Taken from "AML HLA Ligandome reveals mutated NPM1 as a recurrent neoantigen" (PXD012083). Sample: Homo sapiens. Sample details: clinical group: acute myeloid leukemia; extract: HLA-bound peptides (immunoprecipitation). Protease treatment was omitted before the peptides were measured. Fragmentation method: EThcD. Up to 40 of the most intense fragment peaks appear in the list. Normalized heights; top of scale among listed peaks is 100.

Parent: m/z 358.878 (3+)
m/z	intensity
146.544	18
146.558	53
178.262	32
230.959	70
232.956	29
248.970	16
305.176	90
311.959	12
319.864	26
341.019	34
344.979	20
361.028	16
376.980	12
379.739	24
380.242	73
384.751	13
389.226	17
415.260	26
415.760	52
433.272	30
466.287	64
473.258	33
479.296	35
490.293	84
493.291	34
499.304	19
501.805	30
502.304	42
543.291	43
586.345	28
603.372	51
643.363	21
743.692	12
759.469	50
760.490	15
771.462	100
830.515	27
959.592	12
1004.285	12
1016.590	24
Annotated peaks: 643.363 [z7], 771.462 [z8], 473.258 [b4], 586.345 [b5], 493.291 [b9++], 305.176 [c2], 433.272 [c3], 490.293 [c4], 603.372 [c5], 759.469 [c6], 380.242 [c6++], 830.515 [c7], 415.760 [c7++], 466.287 [c8++], 501.805 [c9++]
Top candidate: MRKGLRATAA [99%]
Modified residues: none
Molecular formula: C44H83N17O12S
Calculated mass: 1073.6128 Da
Cleavages seen: 8 of 9
Protein match: Netrin receptor UNC5C (UNC5C, O95185)
Residues: 1-10
Organism: Homo sapiens